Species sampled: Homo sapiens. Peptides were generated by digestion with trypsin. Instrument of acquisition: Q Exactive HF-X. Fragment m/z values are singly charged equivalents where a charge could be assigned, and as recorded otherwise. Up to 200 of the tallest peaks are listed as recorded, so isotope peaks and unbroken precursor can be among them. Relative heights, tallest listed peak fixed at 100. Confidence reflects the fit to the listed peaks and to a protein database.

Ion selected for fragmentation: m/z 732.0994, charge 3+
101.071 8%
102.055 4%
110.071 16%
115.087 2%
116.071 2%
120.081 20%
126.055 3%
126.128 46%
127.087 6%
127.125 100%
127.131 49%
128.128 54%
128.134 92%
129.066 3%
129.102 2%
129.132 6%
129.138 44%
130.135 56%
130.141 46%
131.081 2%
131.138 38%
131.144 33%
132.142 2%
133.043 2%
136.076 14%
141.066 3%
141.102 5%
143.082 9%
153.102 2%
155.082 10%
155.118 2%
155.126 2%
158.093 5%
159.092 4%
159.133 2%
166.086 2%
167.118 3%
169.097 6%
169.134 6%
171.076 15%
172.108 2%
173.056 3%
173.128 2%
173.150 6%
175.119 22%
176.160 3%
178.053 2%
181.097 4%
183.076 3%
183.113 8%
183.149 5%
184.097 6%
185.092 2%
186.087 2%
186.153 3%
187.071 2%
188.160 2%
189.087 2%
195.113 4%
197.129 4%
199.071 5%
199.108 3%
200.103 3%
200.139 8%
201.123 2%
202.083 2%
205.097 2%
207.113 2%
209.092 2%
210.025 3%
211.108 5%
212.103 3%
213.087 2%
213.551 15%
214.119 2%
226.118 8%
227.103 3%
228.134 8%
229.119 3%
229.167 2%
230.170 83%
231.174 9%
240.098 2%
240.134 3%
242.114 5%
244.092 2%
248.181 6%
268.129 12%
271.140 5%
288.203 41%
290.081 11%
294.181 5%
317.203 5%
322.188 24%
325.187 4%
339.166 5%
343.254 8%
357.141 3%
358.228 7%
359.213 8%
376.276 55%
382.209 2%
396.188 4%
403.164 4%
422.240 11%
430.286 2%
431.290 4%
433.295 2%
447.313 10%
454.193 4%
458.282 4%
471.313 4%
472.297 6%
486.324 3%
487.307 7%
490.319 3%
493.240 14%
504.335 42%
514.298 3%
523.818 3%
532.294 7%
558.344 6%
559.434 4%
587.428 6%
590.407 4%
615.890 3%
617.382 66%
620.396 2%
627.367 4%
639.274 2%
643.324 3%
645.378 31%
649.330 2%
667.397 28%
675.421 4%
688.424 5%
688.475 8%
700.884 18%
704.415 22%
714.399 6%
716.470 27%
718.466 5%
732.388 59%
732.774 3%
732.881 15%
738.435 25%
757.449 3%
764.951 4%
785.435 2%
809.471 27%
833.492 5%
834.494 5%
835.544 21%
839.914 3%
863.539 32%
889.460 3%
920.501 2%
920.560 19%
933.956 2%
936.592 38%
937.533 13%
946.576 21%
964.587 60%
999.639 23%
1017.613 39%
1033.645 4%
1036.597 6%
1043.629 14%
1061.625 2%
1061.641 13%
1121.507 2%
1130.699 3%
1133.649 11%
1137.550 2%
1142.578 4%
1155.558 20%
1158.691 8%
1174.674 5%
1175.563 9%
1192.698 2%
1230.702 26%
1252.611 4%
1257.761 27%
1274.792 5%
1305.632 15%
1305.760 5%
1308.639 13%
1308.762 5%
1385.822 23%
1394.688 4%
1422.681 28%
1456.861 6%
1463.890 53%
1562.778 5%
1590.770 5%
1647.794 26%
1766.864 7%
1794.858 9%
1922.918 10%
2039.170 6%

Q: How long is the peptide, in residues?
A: Its length is 13 residues.

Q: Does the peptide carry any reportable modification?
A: Yes. To be listed: a TMT 6/10/11-plex tag on the N-terminus, a TMT 6/10/11-plex tag on K1 and a TMT 6/10/11-plex tag on K13.

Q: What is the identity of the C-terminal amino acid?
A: K (lysine).

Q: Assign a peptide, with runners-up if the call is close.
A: {"[TMT6plex]-K[TMT6plex]EFTPPVQAAYQK[TMT6plex]": "secure, 99%"}

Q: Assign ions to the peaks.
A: reporter = 127.125, reporter = 128.134, tag ion = 230.170, b4 = 964.587, reporter = 130.135, y1 = 376.276, reporter = 128.128, reporter = 127.131, reporter = 126.128, reporter = 130.141, reporter = 129.138, y2 = 504.335, reporter = 131.138, a4 = 936.592, reporter = 131.144, b3 = 863.539, y3 = 667.397, y5 = 809.471, b7 = 1257.761, b2 = 716.470, y9 = 1230.702, y4 = 738.435, b8 = 1385.822, b4-H2O = 946.576, a3 = 835.544, immonium F = 120.081, b5-H2O = 1043.629, immonium Y = 136.076, y6 = 937.533, b5 = 1061.641, int PPVQ = 422.240, y8 = 1133.649, tag ion M+1 = 231.174, a2 = 688.475, immonium Q = 101.071, b6 = 1158.691, y2-NH3 = 487.307, reporter = 129.132, b1 = 587.428, b9 = 1456.861, y7 = 1036.597, int QAA = 271.140, int PPV = 294.181, a5 = 1033.645, a1 = 559.434, immonium E = 102.055, int PVQ = 325.187, y2-H2O = 486.324, a6 = 1130.699, y6-NH3 = 920.501, reporter M+1 = 132.142

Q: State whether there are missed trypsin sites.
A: The peptide has 1, after K1.